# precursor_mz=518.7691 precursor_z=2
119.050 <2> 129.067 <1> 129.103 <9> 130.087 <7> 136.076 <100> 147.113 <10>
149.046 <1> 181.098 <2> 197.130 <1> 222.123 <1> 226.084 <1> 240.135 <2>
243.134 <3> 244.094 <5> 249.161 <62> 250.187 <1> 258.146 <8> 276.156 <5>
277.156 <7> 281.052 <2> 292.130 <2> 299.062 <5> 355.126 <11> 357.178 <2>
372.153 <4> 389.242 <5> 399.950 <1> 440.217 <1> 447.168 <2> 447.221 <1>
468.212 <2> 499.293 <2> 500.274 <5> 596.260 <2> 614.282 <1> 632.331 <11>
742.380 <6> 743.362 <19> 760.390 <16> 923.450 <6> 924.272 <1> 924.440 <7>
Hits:
1. LYQDQLQ[+0.9840]K [99%]
PTMs: deamidation on Q7
Calculated monoisotopic mass: 1035.5237 Da
Precursor mass error: -0.0 ppm
Explained intensity: 80%
Backbone bonds with an ion: 6 of 7
Precursor neutral mass: 1035.524 Da
Order not fixed by the main ion series: D4-Q5
Fragment matches:
  129.103 y1-H2O
  130.087 y1-NH3
  136.076 Imm-Y
  147.113 y1
  243.134 LQ[+0.9840] internal
  244.094 QD internal
  249.161 a2
  258.146 y2-H2O
  276.156 y2
  277.156 b2
  292.130 YQ internal
  357.178 DQL internal
  372.153 QDQ internal
  389.242 y3
  499.293 y4-H2O
  500.274 y4-NH3
  632.331 y5
  742.380 y6-H2O
  760.390 y6
  923.450 y7

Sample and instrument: The biological material was derived from Homo sapiens. The peptides result from digestion with trypsin. Which fragmentation method? HCD.